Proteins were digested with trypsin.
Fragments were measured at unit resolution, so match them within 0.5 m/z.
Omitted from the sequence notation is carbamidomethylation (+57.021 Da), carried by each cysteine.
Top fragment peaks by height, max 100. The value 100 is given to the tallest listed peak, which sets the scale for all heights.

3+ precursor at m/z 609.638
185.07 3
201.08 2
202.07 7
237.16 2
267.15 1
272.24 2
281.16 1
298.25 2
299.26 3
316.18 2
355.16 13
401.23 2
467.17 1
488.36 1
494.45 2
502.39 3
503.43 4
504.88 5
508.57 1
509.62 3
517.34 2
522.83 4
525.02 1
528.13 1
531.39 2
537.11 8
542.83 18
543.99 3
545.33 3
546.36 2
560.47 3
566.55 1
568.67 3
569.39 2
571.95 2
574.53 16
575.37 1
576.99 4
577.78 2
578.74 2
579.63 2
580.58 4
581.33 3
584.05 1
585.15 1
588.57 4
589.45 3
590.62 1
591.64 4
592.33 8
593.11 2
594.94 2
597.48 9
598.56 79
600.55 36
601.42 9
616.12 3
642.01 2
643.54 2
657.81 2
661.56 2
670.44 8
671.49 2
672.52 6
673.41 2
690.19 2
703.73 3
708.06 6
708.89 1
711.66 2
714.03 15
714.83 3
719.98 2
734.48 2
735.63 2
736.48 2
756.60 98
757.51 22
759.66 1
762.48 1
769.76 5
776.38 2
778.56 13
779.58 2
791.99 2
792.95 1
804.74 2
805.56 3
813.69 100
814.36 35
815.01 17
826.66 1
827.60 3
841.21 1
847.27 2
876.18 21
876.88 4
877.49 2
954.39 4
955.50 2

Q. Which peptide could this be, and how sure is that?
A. SNNPAIADLSDQNRPSK, near certain, 99%

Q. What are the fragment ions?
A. {"b2-NH3": 185.07, "b2": 202.07, "b3": 316.18, "y9++": 522.83, "y15+++": 542.83, "b6": 597.48, "y11++": 616.12, "y12++": 672.52, "y13++": 708.06, "y14++": 756.60, "y15++": 813.69}